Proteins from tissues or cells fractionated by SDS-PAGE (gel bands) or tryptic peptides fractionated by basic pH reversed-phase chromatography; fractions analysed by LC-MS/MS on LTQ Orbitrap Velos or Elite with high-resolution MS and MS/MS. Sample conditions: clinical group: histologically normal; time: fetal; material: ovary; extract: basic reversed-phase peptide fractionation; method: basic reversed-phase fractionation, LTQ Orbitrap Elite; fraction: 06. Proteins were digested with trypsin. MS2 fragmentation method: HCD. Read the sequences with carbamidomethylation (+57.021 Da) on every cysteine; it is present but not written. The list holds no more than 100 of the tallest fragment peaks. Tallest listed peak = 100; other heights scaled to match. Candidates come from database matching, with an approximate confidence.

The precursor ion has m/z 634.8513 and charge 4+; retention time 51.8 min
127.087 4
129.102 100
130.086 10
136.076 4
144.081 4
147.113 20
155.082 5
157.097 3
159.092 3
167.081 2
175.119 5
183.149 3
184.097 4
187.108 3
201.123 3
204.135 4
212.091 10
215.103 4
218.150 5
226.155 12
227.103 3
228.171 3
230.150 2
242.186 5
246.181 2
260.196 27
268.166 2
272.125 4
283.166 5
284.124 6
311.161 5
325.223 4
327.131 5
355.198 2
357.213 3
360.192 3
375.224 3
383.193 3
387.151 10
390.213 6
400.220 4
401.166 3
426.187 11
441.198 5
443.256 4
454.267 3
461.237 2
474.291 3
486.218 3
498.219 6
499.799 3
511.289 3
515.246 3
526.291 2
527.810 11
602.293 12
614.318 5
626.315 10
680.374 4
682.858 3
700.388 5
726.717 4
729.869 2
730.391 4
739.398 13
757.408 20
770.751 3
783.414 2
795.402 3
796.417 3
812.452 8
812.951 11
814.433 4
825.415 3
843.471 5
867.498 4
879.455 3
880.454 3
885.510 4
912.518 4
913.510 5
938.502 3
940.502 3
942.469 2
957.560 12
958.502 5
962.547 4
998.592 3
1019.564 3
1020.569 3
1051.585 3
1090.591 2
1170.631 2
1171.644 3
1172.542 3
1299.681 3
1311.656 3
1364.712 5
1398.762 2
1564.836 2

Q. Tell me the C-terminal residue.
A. That is lysine (K).

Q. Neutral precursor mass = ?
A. Multiplying (m/z − 1.00728) by 4 gives a neutral mass of 2535.376 Da.

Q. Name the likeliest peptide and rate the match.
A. VKGDVDVSLPKVEGDLKGPEVDIK
Match probability: 99%
Other contenders: none

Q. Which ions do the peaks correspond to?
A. 129.102 y1-H2O, 130.086 y1-NH3, 147.113 y1, 228.171 b2, 242.186 y2-H2O, 260.196 y2, 268.166 b3-NH3, 272.125 int GDV, 284.124 int GPE, 325.223 int PKV, 357.213 y3-H2O, 375.224 y3, 383.193 b4-NH3, 387.151 int GDVD, 400.220 b4, 401.166 int VEGD, 441.198 int PEVD, 443.256 y8++, 454.267 int PKVE, 474.291 y4, 499.799 y9++, 511.289 int PKVEG, 614.318 b6, 626.315 int PKVEGD, 700.388 y6, 739.398 y7-H2O, 757.408 y7, 812.452 y15++, 812.951 y15++ isotope, 867.498 y8-H2O, 885.510 y8, 912.518 y17++, 913.510 b9, 998.592 y9, 1019.564 y19++, 1170.631 y11, 1171.644 y11 isotope, 1299.681 y12, 1398.762 y13

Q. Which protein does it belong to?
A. Neuroblast differentiation-associated protein AHNAK (AHNAK, Q09666), residues 2593 to 2616.

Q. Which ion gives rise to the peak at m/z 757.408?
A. m/z 757.408 is labelled y7, which refers to the last 7 residues (GPEVDIK), charge 1+.